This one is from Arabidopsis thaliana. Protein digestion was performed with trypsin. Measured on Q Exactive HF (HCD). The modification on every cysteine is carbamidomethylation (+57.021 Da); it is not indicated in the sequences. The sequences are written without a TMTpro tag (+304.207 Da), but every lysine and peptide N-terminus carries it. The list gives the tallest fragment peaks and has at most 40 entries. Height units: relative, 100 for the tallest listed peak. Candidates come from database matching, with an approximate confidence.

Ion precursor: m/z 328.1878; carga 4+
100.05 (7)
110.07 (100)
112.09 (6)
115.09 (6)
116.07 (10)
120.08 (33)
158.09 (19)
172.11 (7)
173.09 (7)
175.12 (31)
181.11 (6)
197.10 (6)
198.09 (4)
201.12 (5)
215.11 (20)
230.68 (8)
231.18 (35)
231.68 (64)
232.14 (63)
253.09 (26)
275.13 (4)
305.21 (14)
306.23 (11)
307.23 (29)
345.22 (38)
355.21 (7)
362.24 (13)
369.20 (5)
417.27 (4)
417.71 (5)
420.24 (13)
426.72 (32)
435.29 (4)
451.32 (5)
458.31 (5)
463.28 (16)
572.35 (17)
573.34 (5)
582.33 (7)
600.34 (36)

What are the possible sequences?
{"GTHHDIIGR": "very strong"}

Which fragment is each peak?
- 110.07: H immonium
- 112.09: R-NH3 immonium
- 158.09: y(1)-NH3
- 175.12: y(1)
- 215.11: y(2)-NH3
- 232.14: y(2)
- 253.09: internal HD
- 275.13: internal HH
- 305.21: intact tag
- 345.22: y(3)
- 362.24: b(1)
- 369.20: b(4)++
- 417.71: b(5)-H2O++
- 426.72: b(5)++
- 435.29: a(2)
- 458.31: y(4)
- 463.28: b(2)
- 572.35: a(3)
- 573.34: y(5)
- 582.33: b(3)-H2O
- 600.34: b(3)